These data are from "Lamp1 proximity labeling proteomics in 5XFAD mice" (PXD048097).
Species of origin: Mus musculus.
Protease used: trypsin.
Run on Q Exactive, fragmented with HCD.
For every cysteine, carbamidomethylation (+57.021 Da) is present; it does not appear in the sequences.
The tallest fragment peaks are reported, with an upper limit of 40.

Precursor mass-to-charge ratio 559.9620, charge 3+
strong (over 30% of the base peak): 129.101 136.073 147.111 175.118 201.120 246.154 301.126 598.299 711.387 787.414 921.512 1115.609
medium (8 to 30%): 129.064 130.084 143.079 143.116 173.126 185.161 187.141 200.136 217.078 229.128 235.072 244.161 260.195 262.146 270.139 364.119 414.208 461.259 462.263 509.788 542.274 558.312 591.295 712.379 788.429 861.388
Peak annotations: 175.118 y1 +R, 598.299 y5, 711.387 y6 +L, 921.512 y8 +PL, 461.259 y8++, 509.788 y9++ +P, 1115.609 y10 +P, 558.312 y10++, 235.072 b2 +M(+15.99)S, 364.119 b3 +E
Sequences that fit:
#1 M(+15.99)SEAKPPPLLGQHTR 99%
Modified residues: oxidation on M1 | Chemical formula: C72H120N22O22S | Mass error: -1.6 ppm | Explained intensity: 39% | Observed mass: 1676.864 Da | Order taken from the database: M1-S2, A4-K5, P8-L9, G11-T14